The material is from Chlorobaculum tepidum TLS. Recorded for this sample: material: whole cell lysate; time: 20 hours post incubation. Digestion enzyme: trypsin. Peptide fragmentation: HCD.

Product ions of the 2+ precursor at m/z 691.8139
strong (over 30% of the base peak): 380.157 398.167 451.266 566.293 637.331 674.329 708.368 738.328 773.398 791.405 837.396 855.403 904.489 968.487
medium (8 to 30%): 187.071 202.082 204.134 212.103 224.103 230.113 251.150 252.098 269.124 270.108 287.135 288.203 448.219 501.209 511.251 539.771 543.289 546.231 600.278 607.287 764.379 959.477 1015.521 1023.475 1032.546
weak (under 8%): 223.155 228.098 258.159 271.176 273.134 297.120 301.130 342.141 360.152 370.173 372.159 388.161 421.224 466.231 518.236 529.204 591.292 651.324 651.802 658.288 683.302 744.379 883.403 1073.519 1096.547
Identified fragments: y6-CH4SO 674.329; y7-CH4SO 773.398; y6 738.328; y7 837.396; y5 607.287; y5-CH4SO 543.289; y8-CH4SO 959.477; y8 1023.475; b5 546.231; b5-NH3 529.204; a5 518.236; b3-H2O 228.098; p-NH3++ 683.302; y3 421.224; b4-H2O 342.141; b4 360.152; y9-CH4SO 1073.519
First choice: ASSNWVMGEVM[Oxidation]R, strong
Elemental formula: C57H91N17O19S2
Theoretical neutral mass: 1381.6119 Da
Precursor mass error: +1.0 ppm
Intensity explained: 29%
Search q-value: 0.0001
Observed mass: 1381.613 Da
Looks chimeric with: EGTQLM[Oxidation]AADYLR, 2+, precursor 692.33. Ions: b2 187.071; y2 288.203; y3 451.266; y4 566.293; y5 637.331; y6 708.368; y7 855.403; y8 968.487; y9 1096.547